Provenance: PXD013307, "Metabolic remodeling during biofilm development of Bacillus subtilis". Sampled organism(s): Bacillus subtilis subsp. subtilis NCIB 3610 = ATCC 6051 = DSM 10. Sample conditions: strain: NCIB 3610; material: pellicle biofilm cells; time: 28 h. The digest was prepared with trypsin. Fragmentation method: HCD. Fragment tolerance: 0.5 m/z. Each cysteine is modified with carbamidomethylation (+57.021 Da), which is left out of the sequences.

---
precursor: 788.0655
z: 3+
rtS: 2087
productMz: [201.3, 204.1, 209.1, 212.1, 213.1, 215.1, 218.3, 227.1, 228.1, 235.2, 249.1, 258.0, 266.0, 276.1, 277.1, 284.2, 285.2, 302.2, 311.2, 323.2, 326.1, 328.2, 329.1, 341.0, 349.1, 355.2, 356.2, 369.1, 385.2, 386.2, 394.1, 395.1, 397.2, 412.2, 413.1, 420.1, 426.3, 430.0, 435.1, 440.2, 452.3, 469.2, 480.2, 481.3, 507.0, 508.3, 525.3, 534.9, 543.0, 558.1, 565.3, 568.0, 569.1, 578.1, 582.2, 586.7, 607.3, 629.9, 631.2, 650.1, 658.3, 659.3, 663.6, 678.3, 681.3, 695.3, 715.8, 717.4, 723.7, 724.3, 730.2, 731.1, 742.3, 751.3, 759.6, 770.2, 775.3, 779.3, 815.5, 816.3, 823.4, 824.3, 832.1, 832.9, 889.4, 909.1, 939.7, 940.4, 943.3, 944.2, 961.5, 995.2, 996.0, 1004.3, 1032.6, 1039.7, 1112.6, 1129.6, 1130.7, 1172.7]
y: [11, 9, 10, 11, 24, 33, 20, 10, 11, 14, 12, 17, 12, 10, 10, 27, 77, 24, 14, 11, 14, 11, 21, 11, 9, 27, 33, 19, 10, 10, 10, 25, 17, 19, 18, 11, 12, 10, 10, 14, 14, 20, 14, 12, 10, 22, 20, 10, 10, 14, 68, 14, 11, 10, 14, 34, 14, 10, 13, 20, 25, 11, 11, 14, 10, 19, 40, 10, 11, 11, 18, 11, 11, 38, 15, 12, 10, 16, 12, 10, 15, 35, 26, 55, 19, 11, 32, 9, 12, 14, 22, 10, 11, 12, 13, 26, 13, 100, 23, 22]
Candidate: GVQAETIYANGEPAHEILNHAK - very high
Modified residues: none; Molecular formula: C103H160N30O34; Theoretical neutral mass: 2361.1713 Da; Precursor error: +1.4 ppm; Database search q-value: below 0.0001; From protein: Universal stress protein YxiE (yxiE, P42297); Position in protein: 86-107; Measured neutral mass: 2361.175 Da; Order taken from the database: G1-Q3, T6-I7, A9-N10, A21-K22
Fragment assignments:
- 1129.6: y10
- 285.2: b3
- 832.9: y15^2+
- 715.8: y13^2+ or b20^3+
- 751.3: y14^2+
- 824.3: y7
- 356.2: b4
- 939.7: y17^2+
- 355.2: y3
- 1039.7: y19^2+
- 658.3: y12^2+
- 1130.7: y10 M+1
- 961.5: y8
- 469.2: y4
- 218.3: y2
- 695.3: y6
- 582.2: y5
- 1032.6: y9
- 1112.6: y10-NH3
- 328.2: a4
- 681.3: b7-H2O
- 629.9: y11^2+